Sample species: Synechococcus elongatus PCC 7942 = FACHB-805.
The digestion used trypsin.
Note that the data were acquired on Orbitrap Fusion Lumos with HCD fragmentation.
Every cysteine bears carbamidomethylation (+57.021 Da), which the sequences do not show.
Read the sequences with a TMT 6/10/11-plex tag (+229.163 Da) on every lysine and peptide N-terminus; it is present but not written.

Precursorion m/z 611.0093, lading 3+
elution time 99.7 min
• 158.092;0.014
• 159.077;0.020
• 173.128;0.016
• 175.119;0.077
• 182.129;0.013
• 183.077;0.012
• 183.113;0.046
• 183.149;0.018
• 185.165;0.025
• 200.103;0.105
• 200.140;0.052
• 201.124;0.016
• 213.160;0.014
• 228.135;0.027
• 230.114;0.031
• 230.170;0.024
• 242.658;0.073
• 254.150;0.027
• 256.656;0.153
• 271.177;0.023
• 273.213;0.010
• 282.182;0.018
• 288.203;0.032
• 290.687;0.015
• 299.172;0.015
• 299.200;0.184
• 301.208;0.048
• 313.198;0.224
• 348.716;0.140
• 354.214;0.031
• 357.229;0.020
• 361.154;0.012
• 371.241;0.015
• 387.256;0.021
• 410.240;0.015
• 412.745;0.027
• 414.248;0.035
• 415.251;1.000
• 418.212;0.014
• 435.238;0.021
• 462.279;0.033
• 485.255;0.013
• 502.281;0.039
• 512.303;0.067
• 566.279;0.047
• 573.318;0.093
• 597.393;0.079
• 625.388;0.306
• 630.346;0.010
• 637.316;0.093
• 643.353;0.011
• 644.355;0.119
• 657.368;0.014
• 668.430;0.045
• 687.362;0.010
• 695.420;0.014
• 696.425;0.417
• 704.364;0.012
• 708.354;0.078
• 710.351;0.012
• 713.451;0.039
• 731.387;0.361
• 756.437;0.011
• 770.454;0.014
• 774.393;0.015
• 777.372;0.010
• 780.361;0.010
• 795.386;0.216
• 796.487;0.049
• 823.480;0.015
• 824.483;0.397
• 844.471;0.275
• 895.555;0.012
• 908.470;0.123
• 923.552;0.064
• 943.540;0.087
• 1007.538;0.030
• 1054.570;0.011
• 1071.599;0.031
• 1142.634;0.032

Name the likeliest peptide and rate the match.
1) ANPLAQVLSAAMM[Oxidation]LR, 95%

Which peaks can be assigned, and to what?
175.119 = y1; 288.203 = y2; 435.238 = y3; 566.279 = y4; 637.316 = y5; 708.354 = y6; 795.386 = y7; 908.470 = y8; 1007.538 = y9; 301.208 = b1; 415.251 = b2; 512.303 = b3; 625.388 = b4; 696.425 = b5; 824.483 = b6; 923.552 = b7; 158.092 = y1-17; 271.177 = y2-17; 371.241 = y3-64; 418.212 = y3-17; 502.281 = y4-64; 573.318 = y5-64; 644.355 = y6-64; 731.387 = y7-64; 777.372 = y7-18; 844.471 = y8-64; 943.540 = y9-64; 1071.599 = y10-64; 1142.634 = y11-64; 273.213 = a1; 387.256 = a2; 597.393 = a4; 668.430 = a5; 796.487 = a6; 895.555 = a7; 159.077 = int. SA; 173.128 = int. LS-28; 183.113 = int. LS-18; 185.165 = int. VL-28; 200.103 = int. AQ; 200.140 = int. QV-28; 201.124 = int. LS; 213.160 = int. VL; 228.135 = int. QV; 230.114 = int. SAA; 282.182 = int. PLA; 299.172 = int. AQV; 361.154 = int. SAAM; 410.240 = int. PLAQ; 230.170 = intact tag

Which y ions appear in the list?
y1, y2, y3, y4, y5, y6, y7, y8 and y9.

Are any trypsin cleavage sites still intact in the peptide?
Missed sites: 0.